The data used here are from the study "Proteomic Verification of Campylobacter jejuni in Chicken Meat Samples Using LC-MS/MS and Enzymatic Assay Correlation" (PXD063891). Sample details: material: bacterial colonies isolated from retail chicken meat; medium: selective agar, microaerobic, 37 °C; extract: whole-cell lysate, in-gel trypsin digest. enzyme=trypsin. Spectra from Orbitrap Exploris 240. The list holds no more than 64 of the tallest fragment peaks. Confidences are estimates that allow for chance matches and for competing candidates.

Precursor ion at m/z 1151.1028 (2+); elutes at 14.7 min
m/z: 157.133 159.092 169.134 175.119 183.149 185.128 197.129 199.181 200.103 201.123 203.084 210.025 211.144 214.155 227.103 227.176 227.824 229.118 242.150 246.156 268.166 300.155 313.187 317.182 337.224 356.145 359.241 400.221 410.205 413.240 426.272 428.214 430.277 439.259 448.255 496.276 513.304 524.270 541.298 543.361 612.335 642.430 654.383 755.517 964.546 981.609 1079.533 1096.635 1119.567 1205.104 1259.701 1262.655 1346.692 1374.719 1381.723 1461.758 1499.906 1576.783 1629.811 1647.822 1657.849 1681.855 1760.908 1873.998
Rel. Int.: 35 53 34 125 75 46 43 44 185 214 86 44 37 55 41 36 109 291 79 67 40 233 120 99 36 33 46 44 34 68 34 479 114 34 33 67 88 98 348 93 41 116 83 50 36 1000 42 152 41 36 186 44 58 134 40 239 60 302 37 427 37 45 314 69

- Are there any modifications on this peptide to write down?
  No reportable modification.

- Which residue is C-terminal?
  Arginine, symbol R.

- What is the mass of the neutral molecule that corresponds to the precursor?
  Take the m/z, subtract 1.00728, multiply what remains by 2, and you get 2300.191 Da.

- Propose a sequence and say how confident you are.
  DLAQIIADSDYDPEIVIAIAR
Posterior probability: 0.99

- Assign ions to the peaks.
  * 175.119 = y(1)
* 246.156 = y(2)
* 359.241 = y(3)
* 430.277 = y(4)
* 543.361 = y(5)
* 642.430 = y(6)
* 755.517 = y(7)
* 981.609 = y(9)
* 1096.635 = y(10)
* 1259.701 = y(11)
* 1374.719 = y(12)
* 1461.758 = y(13)
* 1576.783 = y(14)
* 1647.822 = y(15)
* 1760.908 = y(16)
* 1873.998 = y(17)
* 229.118 = b(2)
* 300.155 = b(3)
* 428.214 = b(4)
* 541.298 = b(5)
* 654.383 = b(6)
* 1629.811 = y(15)-H2O
* 410.205 = b(4)-H2O
* 524.270 = b(5)-NH3
* 201.123 = a(2)
* 400.221 = a(4)
* 513.304 = a(5)
* 157.133 = internal LA-CO
* 185.128 = internal LA
* 199.181 = internal II-CO
* 200.103 = internal AQ
* 214.155 = internal QI-CO
* 227.103 = internal PE
* 227.176 = internal II
* 242.150 = internal QI
* 313.187 = internal LAQ
* 413.240 = internal IIAD
* 426.272 = internal LAQI
* 439.259 = internal PEIV

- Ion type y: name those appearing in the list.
  y1, y2, y3, y4, y5, y6, y7, y9, y10, y11, y12, y13, y14, y15, y16 and y17.